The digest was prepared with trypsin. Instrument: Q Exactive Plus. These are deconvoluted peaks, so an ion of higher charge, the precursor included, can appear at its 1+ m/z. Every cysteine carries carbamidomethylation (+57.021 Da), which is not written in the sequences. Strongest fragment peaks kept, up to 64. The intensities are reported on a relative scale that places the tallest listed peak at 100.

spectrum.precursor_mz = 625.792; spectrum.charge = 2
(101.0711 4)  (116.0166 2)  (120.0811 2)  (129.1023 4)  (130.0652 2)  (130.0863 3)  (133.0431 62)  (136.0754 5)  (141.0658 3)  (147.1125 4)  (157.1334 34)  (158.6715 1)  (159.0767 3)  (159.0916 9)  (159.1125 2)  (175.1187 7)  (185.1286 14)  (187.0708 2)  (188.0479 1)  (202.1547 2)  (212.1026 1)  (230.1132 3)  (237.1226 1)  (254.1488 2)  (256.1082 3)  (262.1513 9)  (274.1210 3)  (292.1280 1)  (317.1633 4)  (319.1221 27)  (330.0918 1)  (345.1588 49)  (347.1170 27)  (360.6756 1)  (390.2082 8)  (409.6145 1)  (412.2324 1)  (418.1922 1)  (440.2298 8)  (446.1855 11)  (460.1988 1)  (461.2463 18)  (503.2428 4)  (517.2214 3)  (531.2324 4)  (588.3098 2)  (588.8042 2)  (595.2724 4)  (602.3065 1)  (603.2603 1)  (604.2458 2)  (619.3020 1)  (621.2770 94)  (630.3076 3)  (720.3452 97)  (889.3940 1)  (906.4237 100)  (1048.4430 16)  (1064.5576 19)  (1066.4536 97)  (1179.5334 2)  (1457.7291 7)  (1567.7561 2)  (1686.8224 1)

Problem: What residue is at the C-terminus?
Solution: Arginine, R.

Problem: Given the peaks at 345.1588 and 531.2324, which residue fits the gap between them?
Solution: Peak-to-peak difference 186.0736; matches tryptophan (W), residue mass 186.0793.

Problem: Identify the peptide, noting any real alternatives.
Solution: ALCWVCAQSR (prob. 0.99)

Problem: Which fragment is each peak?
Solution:
- y1+, 175.1187
- y2+, 262.1513
- y3+, 390.2082
- y4+, 461.2463
- y5+, 621.2770
- y6+, 720.3452
- y6++, 360.6756
- y7+, 906.4237
- y8+, 1066.4536
- y9+, 1179.5334
- b2+, 185.1286
- b3+, 345.1588
- b4+, 531.2324
- b5+, 630.3076
- y5-H2O+, 603.2603
- y5-NH3+, 604.2458
- y7-NH3+, 889.3940
- y8-H2O+, 1048.4430
- a2+, 157.1334
- a3+, 317.1633
- a4+, 503.2428
- int(LC), 274.1210
- int(CW-CO), 319.1221
- int(CW), 347.1170
- int(CWV), 446.1855
- int(LCW), 460.1988
- int(WVCA), 517.2214
- imm(Q), 101.0711
- imm(C(cam)), 133.0431
- imm(W), 159.0916

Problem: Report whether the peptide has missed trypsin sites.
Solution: No.